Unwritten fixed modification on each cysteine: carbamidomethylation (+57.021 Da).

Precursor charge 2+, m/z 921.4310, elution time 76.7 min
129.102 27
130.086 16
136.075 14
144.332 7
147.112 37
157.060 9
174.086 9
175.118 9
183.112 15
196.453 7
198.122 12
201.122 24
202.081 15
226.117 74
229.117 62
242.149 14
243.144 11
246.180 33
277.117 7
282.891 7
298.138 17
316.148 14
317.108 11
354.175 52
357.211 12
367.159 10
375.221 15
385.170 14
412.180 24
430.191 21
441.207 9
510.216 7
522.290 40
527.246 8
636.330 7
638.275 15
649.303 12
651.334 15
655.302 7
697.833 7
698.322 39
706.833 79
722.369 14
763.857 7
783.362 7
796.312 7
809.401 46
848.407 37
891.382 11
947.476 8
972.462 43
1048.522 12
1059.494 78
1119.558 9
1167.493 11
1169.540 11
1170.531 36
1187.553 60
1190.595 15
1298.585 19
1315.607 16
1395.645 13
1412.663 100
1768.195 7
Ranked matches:
- LDSNPQQSYSAEFEVK: confident, 99%
Modifications: none; Chemical formula: C80H120N20O30; Calculated monoisotopic mass: 1840.8479 Da; Precursor mass error: -0.3 ppm; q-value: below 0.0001; Neutral mass: 1840.847 Da
Fragment ions:
* 1412.663 = y12+
* 706.833 = y12++
* 1059.494 = y9+
* 226.117 = int PQ
* 229.117 = b2+
* 1187.553 = y10+
* 354.175 = int PQQ
* 809.401 = y7+
* 972.462 = y8+
* 522.290 = y4+
* 698.322 = y12-NH3++
* 147.112 = y1+
* 1170.531 = y10-NH3+
* 246.180 = y2+
* 129.102 = y1-H2O+
* 201.122 = a2+
* 412.180 = b4-H2O+
* 430.191 = b4+
* 1298.585 = y11-NH3+
* 298.138 = b3-H2O+
* 1315.607 = y11+
* 130.086 = y1-NH3+
* 375.221 = y3+
* 638.275 = b6-NH3+
* 202.081 = int SN
* 651.334 = y5+
* 136.075 = imm Y
* 722.369 = y6+
* 316.148 = b3+
* 1395.645 = y12-NH3+
* 649.303 = y11-H2O++
* 198.122 = int PQ-CO
* 357.211 = y3-H2O+
* 1169.540 = y10-H2O+
* 317.108 = int DSN
* 174.086 = int SN-CO
* 441.207 = int PQQS
* 527.246 = b5+
* 277.117 = int EF
* 655.302 = b6+
* 697.833 = y12-H2O++
* 763.857 = y13++
* 510.216 = b5-NH3+
* 783.362 = b7+

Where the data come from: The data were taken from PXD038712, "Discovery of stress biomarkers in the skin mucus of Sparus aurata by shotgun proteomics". The analysed material came from Sparus aurata. The sample: material: skin mucus; treatment: hypoxia. The digestion used trypsin. The spectra were recorded on Q Exactive.